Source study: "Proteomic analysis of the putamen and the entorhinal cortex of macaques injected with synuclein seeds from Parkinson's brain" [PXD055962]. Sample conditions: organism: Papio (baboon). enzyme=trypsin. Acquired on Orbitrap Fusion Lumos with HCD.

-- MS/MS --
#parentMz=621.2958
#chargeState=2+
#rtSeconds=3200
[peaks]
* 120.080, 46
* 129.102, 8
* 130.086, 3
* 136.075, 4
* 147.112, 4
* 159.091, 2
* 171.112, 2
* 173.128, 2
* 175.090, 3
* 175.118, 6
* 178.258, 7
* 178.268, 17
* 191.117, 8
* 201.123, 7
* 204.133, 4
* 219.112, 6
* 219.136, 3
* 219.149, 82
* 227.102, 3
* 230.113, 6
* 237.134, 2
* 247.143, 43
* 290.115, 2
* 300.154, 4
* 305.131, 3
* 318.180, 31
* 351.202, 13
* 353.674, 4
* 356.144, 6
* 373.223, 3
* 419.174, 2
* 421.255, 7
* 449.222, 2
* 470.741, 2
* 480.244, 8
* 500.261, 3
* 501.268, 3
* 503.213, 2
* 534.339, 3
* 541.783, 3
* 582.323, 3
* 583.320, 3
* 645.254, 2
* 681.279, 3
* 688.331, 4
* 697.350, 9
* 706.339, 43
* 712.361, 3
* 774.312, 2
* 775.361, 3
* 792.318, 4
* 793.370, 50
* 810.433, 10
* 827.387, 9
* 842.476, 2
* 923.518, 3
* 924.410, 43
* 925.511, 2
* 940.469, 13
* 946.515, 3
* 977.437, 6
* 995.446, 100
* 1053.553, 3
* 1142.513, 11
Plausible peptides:
1. VFAMSPEEFGK (prob. 0.99)
Modified residues: none
Molecular formula: C57H84N12O17S
Mass error: -2.2 ppm
Bonds covered: 9 of 10
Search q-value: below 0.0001
From protein: Dematin (DMTN, A0A2I3N387)
Stretches of unproven order: P6-E7
Ion assignments: 995.446 (y9), 219.149 (a2), 793.370 (y7), 120.080 (imm(F)), 247.143 (b2), 706.339 (y6), 924.410 (y8), 318.180 (b3), 351.202 (y3), 1142.513 (y10), 129.102 (y1-H2O), 480.244 (y4), 191.117 (int. FA-CO), 977.437 (y9-H2O), 356.144 (int. PEE), 219.112 (int. FA), 204.133 (y2), 147.112 (y1), 353.674 (y6^2), 688.331 (y6-H2O), 227.102 (int. PE), 775.361 (y7-H2O), 130.086 (y1-NH3), 503.213 (int. PEEF), 290.115 (int. AMS), 449.222 (b4)
Apparently also in the isolation window: DLKPENILLDEEGHIK (3+, m/z 621.67): 583.320 (y5), 697.350 (b6), 712.361 (y6), 810.433 (b7), 827.387 (y7), 923.518 (b8), 940.469 (y8), 1053.553 (y9)